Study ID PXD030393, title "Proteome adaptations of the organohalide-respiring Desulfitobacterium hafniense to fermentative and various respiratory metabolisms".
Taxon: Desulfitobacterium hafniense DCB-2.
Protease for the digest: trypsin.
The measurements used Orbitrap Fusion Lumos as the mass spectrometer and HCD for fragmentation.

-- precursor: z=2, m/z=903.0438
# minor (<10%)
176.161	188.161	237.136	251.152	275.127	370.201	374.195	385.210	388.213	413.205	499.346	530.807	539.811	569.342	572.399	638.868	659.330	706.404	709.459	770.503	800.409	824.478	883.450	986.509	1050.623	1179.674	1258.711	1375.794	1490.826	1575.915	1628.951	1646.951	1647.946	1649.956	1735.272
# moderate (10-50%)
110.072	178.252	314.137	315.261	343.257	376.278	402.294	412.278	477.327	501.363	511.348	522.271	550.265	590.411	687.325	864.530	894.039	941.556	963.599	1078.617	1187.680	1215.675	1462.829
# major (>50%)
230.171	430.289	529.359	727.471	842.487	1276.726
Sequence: (+229.16)-LSVPTDVHHLTK(+229.16)
Est. probability: 99%
Monoisotopic mass: 1804.0613 Da; Precursor mass error: +6.5 ppm; Intensity explained: 89%; Bond coverage: 10 of 11; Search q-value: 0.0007; Order taken from the database: T5-D6
Peak annotations:
376.278,y1
477.327,y2
590.411,y3
727.471,y4
864.530,y5
963.599,y6
1179.674,y8
1276.726,y9
638.868,y9++
1375.794,y10
1462.829,y11
343.257,b1
430.289,b2
529.359,b3
842.487,b6
941.556,b7
1078.617,b8
539.811,b8++
1215.675,b9
572.399,y3-H2O
709.459,y4-H2O
1258.711,y9-H2O
412.278,b2-H2O
511.348,b3-H2O
824.478,b6-H2O
530.807,b8-H2O++
706.404,b11-H2O++
315.261,a1
402.294,a2
501.363,a3
1050.623,a8
1187.680,a9
894.039,precursor-H2O++
237.136,internal VH
251.152,internal HL
275.127,internal HH
314.137,internal PTD
374.195,internal VHH
385.210,internal SVPT
388.213,internal HHL
413.205,internal VPTD
550.265,internal PTDVH
687.325,internal PTDVHH
110.072,H immonium
230.171,tag ion